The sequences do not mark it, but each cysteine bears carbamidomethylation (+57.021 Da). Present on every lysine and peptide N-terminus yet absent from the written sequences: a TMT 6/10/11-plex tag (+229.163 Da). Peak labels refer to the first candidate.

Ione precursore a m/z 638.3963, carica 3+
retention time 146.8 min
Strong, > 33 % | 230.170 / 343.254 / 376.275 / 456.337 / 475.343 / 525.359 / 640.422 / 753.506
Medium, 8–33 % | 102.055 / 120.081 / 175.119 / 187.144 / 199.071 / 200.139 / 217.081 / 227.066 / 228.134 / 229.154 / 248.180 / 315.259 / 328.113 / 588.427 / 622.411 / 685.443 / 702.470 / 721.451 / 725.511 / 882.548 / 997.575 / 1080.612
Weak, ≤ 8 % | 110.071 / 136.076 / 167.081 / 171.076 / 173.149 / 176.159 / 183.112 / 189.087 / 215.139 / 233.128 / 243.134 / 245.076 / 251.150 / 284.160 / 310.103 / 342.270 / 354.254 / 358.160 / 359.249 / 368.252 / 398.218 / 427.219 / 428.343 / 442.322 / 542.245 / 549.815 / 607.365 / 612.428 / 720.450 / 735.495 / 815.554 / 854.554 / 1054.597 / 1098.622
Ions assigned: {"y1": 376.275, "y2": 475.343, "y3": 588.427, "y4": 702.470, "y5": 815.554, "b1": 343.254, "b2": 456.337, "b4": 640.422, "b5": 753.506, "b6": 882.548, "b7": 997.575, "b8": 1098.622, "y1-NH3": 359.249, "y4-NH3": 685.443, "b4-H2O": 622.411, "b5-H2O": 735.495, "b8-H2O": 1080.612, "a1": 315.259, "a2": 428.343, "a4": 612.428, "a5": 725.511, "a6": 854.554, "int(TL-CO)": 187.144, "int(DT-CO)": 189.087, "int(DT-H2O)": 199.071, "int(LN-CO)": 200.139, "int(TL)": 215.139, "int(DT)": 217.081, "int(ED-H2O)": 227.066, "int(LN)": 228.134, "int(LE)": 243.134, "int(ED)": 245.076, "int(LED)": 358.160, "int(PSLE)": 427.219, "int(PSLED)": 542.245, "imm E": 102.055, "tag ion": 230.170}
Candidate: ILPSLEDTLNLVK, confident
Modified residues: only the fixed ones | Elemental formula: C82[13C]8H155N17[15N]2O25 | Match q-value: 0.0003 | From protein: tRNA-dihydrouridine(20) synthase [NAD(P)+]-like (Dus2, Q9D7B1) | Location: 158-170 | Organism: Mus musculus | Neutral mass: 1912.167 Da

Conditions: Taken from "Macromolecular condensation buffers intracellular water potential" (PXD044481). Sample source (organism): Mus musculus. Recorded for this sample: material: primary lung fibroblasts; tmt channels: control, hypoosmotic, hyperosmotic, low temperature, high temperature (duplicates) mixed in one run. The peptides result from digestion with trypsin. Peptides were fragmented with HCD and the spectra were recorded on Q Exactive.